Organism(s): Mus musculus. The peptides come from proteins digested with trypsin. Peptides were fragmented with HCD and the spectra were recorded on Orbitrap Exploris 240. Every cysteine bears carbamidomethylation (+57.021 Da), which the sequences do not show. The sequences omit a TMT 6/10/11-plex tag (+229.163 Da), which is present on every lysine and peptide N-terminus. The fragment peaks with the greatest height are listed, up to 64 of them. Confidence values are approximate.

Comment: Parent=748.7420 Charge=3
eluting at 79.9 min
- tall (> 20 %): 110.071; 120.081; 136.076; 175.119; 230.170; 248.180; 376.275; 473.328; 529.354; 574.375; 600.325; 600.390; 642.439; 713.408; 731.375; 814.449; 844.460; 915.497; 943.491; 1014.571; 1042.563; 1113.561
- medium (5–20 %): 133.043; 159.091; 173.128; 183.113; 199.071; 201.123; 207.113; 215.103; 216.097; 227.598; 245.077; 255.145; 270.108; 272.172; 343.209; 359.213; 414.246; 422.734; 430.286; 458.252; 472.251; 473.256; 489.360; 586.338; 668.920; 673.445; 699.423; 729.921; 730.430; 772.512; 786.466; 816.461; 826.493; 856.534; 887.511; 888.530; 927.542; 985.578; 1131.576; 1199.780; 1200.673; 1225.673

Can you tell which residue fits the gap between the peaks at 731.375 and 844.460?
Peak-to-peak difference 113.085; matches leucine or isoleucine (L/I), residue mass 113.084.

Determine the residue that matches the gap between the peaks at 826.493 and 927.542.
Here the gap is 101.049, a match for threonine (T) with its residue mass of 101.048.

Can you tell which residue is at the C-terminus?
Arginine [R].

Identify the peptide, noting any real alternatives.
{"ELDSGLAESVSTLIWAAPR": "99%"}

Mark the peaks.
imm. W: 159.091
y1: 175.119
whole tag: 230.170
y2-NH3: 255.145
y2: 272.172
y3: 343.209
b1: 359.213
y4: 414.246
y5: 600.325
y6: 713.408
b5: 731.375
a6: 816.461
y7: 826.493
b6: 844.460
b7: 915.497
y8: 927.542
y9: 1014.571
b9-H2O: 1113.561
b9: 1131.576
y11: 1200.673
Likely co-fragmented peptide: NEILDEVISLSQVTPK [z=3] - y1 376.275, b2 473.256, y2 473.328, y3 574.375, b3 586.338, y4 673.445, b4 699.423, b5 814.449, y6 888.530, b6 943.491, b7 1042.563